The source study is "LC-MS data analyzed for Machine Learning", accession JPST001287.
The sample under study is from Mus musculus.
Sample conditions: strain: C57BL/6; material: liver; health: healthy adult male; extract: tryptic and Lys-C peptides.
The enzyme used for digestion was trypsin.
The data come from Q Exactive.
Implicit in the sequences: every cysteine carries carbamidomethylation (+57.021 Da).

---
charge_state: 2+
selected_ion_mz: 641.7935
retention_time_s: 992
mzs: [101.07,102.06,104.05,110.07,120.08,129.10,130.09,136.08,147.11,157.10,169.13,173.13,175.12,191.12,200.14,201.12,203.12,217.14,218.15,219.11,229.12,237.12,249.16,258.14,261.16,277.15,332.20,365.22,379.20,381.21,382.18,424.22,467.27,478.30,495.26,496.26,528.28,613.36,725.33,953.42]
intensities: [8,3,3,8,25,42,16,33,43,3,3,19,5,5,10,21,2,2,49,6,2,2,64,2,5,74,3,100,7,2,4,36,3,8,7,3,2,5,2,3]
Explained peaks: 102.06 is imm(E); 104.05 is imm(M); 120.08 is imm(F); 129.10 is y1-H2O; 130.09 is y1-NH3; 147.11 is y1; 173.13 is a2; 201.12 is b2; 261.16 is y2; 725.33 is y6; 953.42 is y8
Match: TVEPMGEMFNK
Certainty: 99%
Chemical formula: C55H87N13O18S2 | Theoretical neutral mass: 1281.5733 Da | Error: -0.7 ppm | Share of listed intensity explained: 28% | Backbone bonds with an ion: 5 of 10 | From protein: Apolipoprotein A-IV (Apoa4, P06728) | Residues: 306-316 | Taxon: Mus musculus | Stretches of unproven order: T1-V2, P4-M5, G6-F9